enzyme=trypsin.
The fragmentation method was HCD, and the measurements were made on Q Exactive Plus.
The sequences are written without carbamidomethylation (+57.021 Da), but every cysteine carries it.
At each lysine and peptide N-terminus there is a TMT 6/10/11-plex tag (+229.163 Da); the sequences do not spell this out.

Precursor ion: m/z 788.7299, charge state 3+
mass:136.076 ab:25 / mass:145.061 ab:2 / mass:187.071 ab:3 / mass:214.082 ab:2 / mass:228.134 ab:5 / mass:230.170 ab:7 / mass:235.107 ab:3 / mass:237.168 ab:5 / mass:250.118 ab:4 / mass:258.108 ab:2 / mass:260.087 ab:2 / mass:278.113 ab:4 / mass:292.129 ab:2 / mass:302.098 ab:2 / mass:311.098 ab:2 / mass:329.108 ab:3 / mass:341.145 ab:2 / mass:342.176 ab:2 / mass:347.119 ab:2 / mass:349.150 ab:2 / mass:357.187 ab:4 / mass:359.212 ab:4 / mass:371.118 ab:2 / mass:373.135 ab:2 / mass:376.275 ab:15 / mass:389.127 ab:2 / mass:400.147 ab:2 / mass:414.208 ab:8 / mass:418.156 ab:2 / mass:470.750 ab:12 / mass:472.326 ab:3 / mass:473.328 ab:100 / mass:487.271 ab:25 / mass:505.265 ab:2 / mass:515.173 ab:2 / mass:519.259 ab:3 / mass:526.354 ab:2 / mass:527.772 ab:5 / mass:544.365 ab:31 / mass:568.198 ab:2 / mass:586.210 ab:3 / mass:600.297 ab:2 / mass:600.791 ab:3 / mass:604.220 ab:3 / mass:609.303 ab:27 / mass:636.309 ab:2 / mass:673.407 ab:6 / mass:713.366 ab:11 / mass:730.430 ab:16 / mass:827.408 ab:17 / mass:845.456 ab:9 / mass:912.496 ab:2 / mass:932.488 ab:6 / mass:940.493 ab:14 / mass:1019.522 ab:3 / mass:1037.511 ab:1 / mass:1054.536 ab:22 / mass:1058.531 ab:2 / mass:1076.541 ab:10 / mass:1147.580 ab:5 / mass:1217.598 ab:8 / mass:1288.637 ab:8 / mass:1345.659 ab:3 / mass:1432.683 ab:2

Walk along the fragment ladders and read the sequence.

Precursor m/z = 788.7299, charge = 3+, neutral mass = 2363.168 Da.

Starting from water plus a proton (19.018), the y series reads from the C-terminus:
y1 376.275: +357.257 = K(+229.16)
y2 473.328: +97.053 = P
y3 544.365: +71.037 = A
y4 673.407: +129.042 = E
y5 730.430: +57.023 = G
y6 845.456: +115.026 = D
y7 932.488: +87.032 = S
y8 1019.522: +87.034 = S
y9 1076.541: +57.019 = G
y10 1147.580: +71.039 = A
Delta (MH+ - last y): 1216.60 = an unread stretch

b series, N-terminal residue first, counted from a proton (1.007):
b1 359.212: +358.205 = E with the terminal +229.16
b2 487.271: +128.059 = Q
b4 713.366: +226.095 = a gap that fits E + P (order open)
b5 827.408: +114.042 = N
b6 940.493: +113.085 = L/I
b7 1054.536: +114.043 = N
b8 1217.598: +163.062 = Y
b9 1288.637: +71.039 = A
b10 1345.659: +57.022 = G
b11 1432.683: +87.024 = S

Result: EQ[gap 226.095]NLNYAGSSDGEAPK, incomplete where a mass is shown. I and L are not distinguished.

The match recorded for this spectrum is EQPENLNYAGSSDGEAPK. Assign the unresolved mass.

226.095 = PE (calculated 226.095)
Its calculated mass is 2363.165 Da, and the precursor gives 2363.168.

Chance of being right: 99%
Identified fragments: 136.076: imm. Y; 145.061: internal GS; 187.071: internal GE; 228.134: internal NL; 230.170: intact tag; 235.107: internal YA; 237.168: y2(2+); 250.118: internal NY-28; 258.108: internal GEA; 260.087: internal SDG; 278.113: internal NY; 292.129: internal YAG; 302.098: internal DGE; 341.145: internal PEN; 342.176: internal NLN; 347.119: internal GSSD; 349.150: internal NYA; 359.212: b1; 373.135: internal DGEA; 376.275: y1; 389.127: internal SDGE; 473.328: y2; 487.271: b2; 526.354: y3-18; 544.365: y3; 673.407: y4; 713.366: b4; 730.430: y5; 827.408: b5; 845.456: y6; 912.496: a6; 932.488: y7; 940.493: b6; 1019.522: y8; 1037.511: b7-17; 1054.536: b7; 1058.531: y9-18; 1076.541: y9; 1147.580: y10; 1217.598: b8; 1288.637: b9; 1345.659: b10; 1432.683: b11